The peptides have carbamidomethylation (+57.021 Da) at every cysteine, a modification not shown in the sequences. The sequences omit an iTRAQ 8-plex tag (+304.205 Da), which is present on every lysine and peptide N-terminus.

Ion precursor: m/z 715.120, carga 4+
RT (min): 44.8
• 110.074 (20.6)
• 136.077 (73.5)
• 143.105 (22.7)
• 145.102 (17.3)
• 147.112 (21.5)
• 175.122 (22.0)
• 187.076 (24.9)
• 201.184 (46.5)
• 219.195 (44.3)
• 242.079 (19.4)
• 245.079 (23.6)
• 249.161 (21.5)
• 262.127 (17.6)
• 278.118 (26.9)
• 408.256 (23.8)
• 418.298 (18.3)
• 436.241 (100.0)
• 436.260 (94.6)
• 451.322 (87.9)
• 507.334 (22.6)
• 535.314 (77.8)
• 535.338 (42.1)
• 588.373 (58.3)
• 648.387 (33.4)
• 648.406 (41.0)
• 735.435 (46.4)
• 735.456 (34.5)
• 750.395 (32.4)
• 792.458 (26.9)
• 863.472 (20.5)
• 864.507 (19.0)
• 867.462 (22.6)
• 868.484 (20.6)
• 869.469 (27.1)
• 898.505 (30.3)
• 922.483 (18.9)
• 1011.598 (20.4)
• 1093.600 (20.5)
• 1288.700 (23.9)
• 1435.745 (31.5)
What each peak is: y1 +K = 451.322; y2 +H = 588.373; y4 +YF = 898.505; y5 +L = 1011.598; y8 +GGY = 1288.700; y9 +F = 1435.745; b1 +M = 436.260; b2 +V = 535.314; b3 +L = 648.406; b4 +S = 735.435; b5 +G = 792.458; a1 = 408.256; a2 = 507.334; Imm-H = 110.074; Imm-Y = 136.077
Call: MVLSGEGSDEIFGGYLYFHK (confidence 99%)
Modifications: only the fixed ones
Chemical formula: C118[13C]14H197N29[15N]2O37S
Calculated monoisotopic mass: 2856.4618 Da
Matched intensity: 49%
Residues whose order the peaks leave open: E6-I11, G13-Y15, Y17-F18

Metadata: Source organism: Arachis hypogaea. Sample conditions: run type: fraction series; material: shell; extract: high-pH reversed-phase peptide fraction; itraq channels: mixed treatment conditions. The peptides come from proteins digested with trypsin. Instrument for these spectra: TripleTOF 5600.